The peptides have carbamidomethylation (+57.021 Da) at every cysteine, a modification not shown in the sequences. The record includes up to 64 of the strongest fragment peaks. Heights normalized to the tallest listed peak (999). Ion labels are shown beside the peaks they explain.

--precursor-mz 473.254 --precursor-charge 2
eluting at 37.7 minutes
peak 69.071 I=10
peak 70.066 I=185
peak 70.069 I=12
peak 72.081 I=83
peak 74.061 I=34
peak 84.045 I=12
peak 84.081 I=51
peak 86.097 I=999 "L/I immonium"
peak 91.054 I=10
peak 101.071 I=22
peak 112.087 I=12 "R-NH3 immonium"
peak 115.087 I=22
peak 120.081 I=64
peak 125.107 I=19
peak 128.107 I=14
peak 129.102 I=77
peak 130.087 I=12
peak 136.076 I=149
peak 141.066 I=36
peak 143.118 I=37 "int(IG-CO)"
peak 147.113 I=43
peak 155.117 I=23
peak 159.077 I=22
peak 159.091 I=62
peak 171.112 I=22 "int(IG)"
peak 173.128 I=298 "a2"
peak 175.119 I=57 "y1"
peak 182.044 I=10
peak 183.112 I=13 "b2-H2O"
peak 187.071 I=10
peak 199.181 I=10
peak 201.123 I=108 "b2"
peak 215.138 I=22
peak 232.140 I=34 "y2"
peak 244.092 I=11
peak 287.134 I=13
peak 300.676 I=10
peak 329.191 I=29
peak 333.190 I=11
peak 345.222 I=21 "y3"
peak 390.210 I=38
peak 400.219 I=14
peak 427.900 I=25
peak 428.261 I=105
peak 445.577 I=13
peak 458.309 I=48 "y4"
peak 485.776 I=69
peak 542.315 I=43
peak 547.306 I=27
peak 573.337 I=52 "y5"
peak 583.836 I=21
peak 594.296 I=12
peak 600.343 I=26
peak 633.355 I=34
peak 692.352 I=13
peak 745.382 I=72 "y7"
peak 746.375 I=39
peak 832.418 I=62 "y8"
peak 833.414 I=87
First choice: LSGDDLIGR [confident]
Monoisotopic mass: 944.4927 Da
Share of listed intensity explained: 53%
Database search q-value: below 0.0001
Measured neutral mass: 944.493 Da
Order taken from the database: G3-D4

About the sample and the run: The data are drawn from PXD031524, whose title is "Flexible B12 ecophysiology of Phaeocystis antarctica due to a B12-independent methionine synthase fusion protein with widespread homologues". The biological source of the sample is Phaeocystis antarctica. Proteolysis: trypsin. Acquired on Q Exactive.